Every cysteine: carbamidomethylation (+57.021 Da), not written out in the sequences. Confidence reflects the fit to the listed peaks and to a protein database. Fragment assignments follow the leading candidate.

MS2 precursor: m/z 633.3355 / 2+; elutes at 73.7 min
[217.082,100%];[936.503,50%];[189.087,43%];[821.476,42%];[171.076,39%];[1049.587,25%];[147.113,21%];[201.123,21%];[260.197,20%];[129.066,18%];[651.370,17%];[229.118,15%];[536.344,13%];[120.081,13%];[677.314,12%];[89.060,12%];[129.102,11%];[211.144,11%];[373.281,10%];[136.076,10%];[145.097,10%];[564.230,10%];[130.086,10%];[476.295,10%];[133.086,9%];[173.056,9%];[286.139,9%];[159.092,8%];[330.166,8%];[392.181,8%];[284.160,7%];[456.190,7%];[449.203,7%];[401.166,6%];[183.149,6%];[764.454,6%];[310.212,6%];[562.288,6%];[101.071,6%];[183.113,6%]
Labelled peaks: 147.113 is y1; 260.197 is y2; 373.281 is y3; 536.344 is y4; 651.370 is y5; 764.454 is y6; 821.476 is y7; 936.503 is y8; 1049.587 is y9; 217.082 is b2; 330.166 is b3; 129.102 is y1-H2O; 130.086 is y1-NH3; 189.087 is a2; 173.056 is int DG; 201.123 is int DL-CO; 229.118 is int DL; 286.139 is int LDG; 392.181 is int LDY; 401.166 is int DLDG; 449.203 is int GLDY; 136.076 is Y immonium
Candidates, best first:
* TDLDGLDYILK 0.99
Molecular formula: C57H92N12O20 | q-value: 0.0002 | Observed mass: 1264.656 Da

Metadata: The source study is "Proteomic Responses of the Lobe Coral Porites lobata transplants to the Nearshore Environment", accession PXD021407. The material is from Porites lobata. Reciprocal transplant experiment with lobe coral colonies from a polluted nearshore site and a less polluted offshore site, testing whether the populations are locally adapted. Fragments of three colonies per population were back- or cross-transplanted for 30 days (4 origin-by-site treatments) and the coral host proteome was compared. Sample conditions: material: coral fragment; extract: host S9 post-mitochondrial protein fraction, tryptic digest. Proteins were digested with trypsin. Instrument: Q Exactive, HCD.